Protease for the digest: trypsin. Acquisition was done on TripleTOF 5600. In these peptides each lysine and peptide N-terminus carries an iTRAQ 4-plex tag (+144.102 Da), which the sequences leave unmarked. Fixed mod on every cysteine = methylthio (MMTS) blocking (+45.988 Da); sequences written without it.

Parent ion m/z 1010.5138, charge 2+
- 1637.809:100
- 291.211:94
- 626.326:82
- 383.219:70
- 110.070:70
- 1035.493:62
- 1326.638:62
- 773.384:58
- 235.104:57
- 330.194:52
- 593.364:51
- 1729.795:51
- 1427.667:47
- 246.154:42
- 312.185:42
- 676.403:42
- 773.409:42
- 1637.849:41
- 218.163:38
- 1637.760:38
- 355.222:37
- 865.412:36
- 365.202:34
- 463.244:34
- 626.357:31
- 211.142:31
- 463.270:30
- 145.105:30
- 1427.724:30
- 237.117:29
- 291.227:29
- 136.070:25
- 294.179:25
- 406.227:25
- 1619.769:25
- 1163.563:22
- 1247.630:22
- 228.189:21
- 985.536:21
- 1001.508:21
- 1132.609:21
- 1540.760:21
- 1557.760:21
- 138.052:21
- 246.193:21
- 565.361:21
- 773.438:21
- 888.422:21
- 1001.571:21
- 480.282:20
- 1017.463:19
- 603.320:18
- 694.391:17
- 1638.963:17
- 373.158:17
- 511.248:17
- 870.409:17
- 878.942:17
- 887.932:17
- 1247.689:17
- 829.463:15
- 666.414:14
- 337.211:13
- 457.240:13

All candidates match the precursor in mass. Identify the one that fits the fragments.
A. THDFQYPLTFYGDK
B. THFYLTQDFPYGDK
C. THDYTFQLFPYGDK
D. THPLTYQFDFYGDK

Pick D, THPLTYQFDFYGDK. b and y ions with a match: 12 for A, 10 for B, 10 for C and 22 for D.

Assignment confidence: high
Assignments: 110.070 [immonium H], 218.163 [a1], 246.154 [b1], 291.211 [y1], 355.222 [a2], 365.202 [b2-H2O], 383.219 [b2], 463.270 [y3], 565.361 [a4], 593.364 [b4], 603.320 [internal PLTYQ], 626.326 [y4], 666.414 [a5], 676.403 [b5-H2O], 694.391 [b5], 773.384 [y5], 865.412 [b13^2], 870.409 [y6-H2O], 878.942 [y13-H2O^2], 887.932 [y13^2], 888.422 [y6], 985.536 [b7], 1001.508 [precursor-H2O^2], 1017.463 [y7-H2O], 1035.493 [y7], 1132.609 [b8], 1163.563 [y8], 1247.630 [b9], 1326.638 [y9], 1427.667 [y10], 1540.760 [y11], 1557.760 [b11], 1619.769 [y12-H2O], 1637.809 [y12], 1729.795 [b13]